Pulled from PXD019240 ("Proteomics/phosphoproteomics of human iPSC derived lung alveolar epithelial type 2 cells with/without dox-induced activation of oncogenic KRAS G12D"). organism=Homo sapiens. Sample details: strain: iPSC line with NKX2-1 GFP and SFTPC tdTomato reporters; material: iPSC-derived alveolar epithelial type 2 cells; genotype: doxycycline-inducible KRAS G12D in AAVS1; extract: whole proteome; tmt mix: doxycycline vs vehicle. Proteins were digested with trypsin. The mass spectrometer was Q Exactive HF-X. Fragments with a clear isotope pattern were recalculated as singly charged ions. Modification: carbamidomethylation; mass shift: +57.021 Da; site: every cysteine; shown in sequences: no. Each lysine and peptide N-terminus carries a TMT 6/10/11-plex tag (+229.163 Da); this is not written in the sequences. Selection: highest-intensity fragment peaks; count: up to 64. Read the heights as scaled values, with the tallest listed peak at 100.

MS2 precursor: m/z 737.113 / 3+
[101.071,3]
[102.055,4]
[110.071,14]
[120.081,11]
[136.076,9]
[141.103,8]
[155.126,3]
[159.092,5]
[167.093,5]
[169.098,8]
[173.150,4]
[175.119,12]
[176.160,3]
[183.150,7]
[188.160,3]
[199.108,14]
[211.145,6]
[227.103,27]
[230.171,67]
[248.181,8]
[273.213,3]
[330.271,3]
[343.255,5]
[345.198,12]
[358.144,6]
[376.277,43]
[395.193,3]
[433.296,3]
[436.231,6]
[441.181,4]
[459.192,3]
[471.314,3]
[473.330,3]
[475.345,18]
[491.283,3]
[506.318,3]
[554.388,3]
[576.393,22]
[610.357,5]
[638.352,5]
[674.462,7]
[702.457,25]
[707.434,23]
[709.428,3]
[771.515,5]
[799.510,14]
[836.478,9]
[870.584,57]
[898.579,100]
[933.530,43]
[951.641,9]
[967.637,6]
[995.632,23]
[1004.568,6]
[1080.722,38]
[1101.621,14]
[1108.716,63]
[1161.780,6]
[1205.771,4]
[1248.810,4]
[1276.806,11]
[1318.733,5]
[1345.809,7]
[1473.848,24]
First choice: DKPVPLPAPEMTVK
Reliability: very strong
Competing matches: nothing close
Modifications: only the fixed ones
Calculated mass: 2208.3160 Da
Matched intensity: 79%
Protein match: Bromodomain-containing protein 8 (BRD8, Q9H0E9)
Residues: 468-481
Organism: Homo sapiens
Measured neutral mass: 2208.317 Da
Identified fragments:
102.055  immonium E
141.103  int(PA-CO)
169.098  int(PA)
183.150  int(PL-CO)
199.108  int(PE-CO)
211.145  int(PL)
227.103  int(PE)
230.171  intact tag
345.198  b1
358.144  int(PEM)
376.277  y1
395.193  int(PAPE)
459.192  int(PEMT)
475.345  y2
554.388  int(KPV)
576.393  y3
674.462  a2
702.457  b2
707.434  y4
771.515  a3
799.510  b3
836.478  y5
870.584  a4
898.579  b4
933.530  y6
967.637  a5
995.632  b5
1004.568  y7
1080.722  a6
1101.621  y8
1108.716  b6
1205.771  b7
1248.810  a8
1276.806  b8